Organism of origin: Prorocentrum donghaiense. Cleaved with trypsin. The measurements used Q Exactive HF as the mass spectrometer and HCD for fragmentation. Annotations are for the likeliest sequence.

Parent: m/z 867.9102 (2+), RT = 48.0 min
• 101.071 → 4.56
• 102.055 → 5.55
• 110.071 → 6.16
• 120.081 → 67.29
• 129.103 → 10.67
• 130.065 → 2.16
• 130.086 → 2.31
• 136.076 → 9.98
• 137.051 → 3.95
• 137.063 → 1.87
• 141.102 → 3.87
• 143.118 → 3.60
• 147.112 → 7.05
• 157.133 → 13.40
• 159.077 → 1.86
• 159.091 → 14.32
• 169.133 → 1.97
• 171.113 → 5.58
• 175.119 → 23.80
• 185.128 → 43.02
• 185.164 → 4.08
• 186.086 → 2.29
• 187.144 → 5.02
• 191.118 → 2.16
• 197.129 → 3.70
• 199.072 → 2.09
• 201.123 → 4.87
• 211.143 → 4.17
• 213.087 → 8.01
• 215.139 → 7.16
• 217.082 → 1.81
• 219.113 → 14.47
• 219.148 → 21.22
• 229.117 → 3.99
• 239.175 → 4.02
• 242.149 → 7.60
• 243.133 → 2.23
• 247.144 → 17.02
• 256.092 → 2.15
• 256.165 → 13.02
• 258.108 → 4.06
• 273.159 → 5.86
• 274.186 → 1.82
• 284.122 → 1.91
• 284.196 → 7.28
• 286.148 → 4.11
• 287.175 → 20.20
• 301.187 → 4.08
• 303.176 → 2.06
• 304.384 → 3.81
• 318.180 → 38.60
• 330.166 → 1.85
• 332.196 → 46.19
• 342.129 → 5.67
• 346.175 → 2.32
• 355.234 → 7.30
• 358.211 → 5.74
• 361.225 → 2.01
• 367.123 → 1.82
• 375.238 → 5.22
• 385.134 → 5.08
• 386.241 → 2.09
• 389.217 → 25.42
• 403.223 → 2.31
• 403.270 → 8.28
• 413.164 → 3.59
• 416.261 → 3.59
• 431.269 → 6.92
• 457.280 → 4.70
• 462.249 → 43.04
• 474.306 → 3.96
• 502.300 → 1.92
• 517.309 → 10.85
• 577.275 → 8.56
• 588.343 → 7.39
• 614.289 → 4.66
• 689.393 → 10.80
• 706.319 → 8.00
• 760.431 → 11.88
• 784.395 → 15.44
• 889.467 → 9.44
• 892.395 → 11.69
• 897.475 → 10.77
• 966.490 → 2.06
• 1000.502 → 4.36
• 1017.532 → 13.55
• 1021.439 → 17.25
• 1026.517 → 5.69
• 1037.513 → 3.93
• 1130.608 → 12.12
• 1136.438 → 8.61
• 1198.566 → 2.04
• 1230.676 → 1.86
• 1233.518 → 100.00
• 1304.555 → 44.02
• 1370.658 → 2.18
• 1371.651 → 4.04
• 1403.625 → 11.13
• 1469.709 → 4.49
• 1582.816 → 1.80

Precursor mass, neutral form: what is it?
1733.806 Da, where the mass equals 2 times (m/z − 1.00728).

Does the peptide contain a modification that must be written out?
Yes. The peptide carries the following: deamidation on N11.

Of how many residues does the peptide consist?
15 residues in total.

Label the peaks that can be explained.
y1 (175.119); y2 (274.186); y4 (462.249); y5 (577.275); y6 (706.319); y7 (892.395); y8 (1021.439); y10 (1233.518); y11 (1304.555); y12 (1403.625); b2 (185.128); b3 (332.196); b4 (431.269); b5 (502.300); a2 (157.133); a4 (403.270); a5 (474.306); int VA-CO (143.118); int VA (171.113); int AF-CO (191.118); int PD (213.087); int AF (219.113); int FV-CO (219.148); int FV (247.144); int APD (284.122); int AFV (318.180); int PDE (342.129); int AFVA (389.217); int APDE (413.164); E immonium (102.055); F immonium (120.081); W immonium (159.091)

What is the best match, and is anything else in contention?
* IAFVAPDEWEN(+0.98)GMVR | 99%

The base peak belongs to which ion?
Ion: y10. m/z: 1233.518. Corresponds to the last 10 residues (PDEWENGMVR), charge 1+.

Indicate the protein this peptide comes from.
histidine--tRNA ligase (PCOR1329_LOCUS71462, A0ABN9X0T0, Prorocentrum cordatum), residues 533 to 547.

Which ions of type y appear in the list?
y1, y2, y4, y5, y6, y7, y8, y10, y11 and y12.